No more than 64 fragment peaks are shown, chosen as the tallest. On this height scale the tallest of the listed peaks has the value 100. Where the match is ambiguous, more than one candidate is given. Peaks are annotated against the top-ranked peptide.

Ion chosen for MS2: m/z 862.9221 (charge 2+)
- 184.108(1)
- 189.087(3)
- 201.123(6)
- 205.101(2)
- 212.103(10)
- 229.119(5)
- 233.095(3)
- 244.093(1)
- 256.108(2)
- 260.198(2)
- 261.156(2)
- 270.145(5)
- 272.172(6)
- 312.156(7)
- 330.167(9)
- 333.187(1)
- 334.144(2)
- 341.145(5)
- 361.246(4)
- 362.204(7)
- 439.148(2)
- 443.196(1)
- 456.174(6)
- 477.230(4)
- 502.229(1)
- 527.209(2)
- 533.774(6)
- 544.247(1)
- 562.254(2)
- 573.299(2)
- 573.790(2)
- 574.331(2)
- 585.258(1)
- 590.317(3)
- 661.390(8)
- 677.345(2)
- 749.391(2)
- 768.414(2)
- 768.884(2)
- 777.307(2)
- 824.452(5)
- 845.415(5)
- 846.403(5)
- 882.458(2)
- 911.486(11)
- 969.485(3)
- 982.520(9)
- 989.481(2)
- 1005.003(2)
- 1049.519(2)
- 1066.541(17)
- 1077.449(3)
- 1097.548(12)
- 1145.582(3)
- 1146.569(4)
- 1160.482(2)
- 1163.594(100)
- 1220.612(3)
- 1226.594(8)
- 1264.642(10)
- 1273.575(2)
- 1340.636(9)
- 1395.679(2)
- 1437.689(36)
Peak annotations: 201.123 = a2, 205.101 = internal TM-CO, 229.119 = b2, 233.095 = internal TM, 312.156 = b3-H2O, 330.167 = b3, 333.187 = y3, 334.144 = internal TMT, 443.196 = b4-H2O, 533.774 = y11 2+, 544.247 = b5-H2O, 562.254 = b5, 573.299 = y12-H2O 2+, 573.790 = y12-NH3 2+, 574.331 = y6, 768.414 = y8, 882.458 = y9, 969.485 = y10, 1049.519 = y11-NH3, 1066.541 = y11, 1145.582 = y12-H2O, 1146.569 = y12-NH3, 1163.594 = y12, 1264.642 = y13, 1395.679 = y14
ID: DLTMTPPSNGHGALSAR
Confidence: 0.99
Lower-ranked matches: none found
PTMs: none
Share of listed intensity explained: 50%
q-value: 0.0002
Protein match: Tyrosine-protein phosphatase CDC14 (CDC14, Q00684)
Species: Saccharomyces cerevisiae
Precursor neutral mass: 1723.830 Da

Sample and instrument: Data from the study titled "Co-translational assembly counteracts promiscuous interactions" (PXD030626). The sample derives from Saccharomyces cerevisiae. Sample conditions: material: affinity pull-down eluate. Protein cleavage by trypsin. Which instrument? Orbitrap Fusion Lumos. Fragments with a clear isotope pattern were recalculated as singly charged ions.